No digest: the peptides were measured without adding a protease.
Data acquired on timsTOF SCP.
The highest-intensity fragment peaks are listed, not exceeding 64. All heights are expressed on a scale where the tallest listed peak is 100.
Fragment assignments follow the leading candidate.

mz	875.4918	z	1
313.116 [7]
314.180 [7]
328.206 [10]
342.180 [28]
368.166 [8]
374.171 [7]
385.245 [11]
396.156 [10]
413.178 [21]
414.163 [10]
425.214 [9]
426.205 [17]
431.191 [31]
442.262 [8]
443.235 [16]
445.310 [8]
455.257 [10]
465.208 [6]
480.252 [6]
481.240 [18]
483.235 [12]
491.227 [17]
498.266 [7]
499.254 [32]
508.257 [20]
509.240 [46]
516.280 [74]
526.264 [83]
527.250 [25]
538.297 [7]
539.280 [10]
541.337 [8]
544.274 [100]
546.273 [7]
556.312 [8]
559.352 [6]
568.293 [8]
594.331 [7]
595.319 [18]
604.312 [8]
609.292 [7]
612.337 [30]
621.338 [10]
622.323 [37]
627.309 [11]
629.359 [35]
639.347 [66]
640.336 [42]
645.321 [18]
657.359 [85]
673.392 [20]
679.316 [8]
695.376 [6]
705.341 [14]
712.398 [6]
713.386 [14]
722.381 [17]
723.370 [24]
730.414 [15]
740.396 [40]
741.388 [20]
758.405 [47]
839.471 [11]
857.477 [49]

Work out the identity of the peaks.
m/z 445.310: y4
m/z 559.352: y6
m/z 673.392: y7
m/z 374.171: b4
m/z 431.191: b5
m/z 544.274: b6
m/z 657.359: b7
m/z 758.405: b8
m/z 541.337: y6-H2O
m/z 413.178: b5-H2O
m/z 414.163: b5-NH3
m/z 526.264: b6-H2O
m/z 527.250: b6-NH3
m/z 639.347: b7-H2O
m/z 640.336: b7-NH3
m/z 740.396: b8-H2O
m/z 741.388: b8-NH3
m/z 516.280: a6
m/z 629.359: a7
m/z 730.414: a8
m/z 857.477: precursor-H2O
m/z 342.180: NGGI internal
m/z 385.245: GILT internal

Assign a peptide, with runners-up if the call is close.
{"TTNGGILTV": "99%"}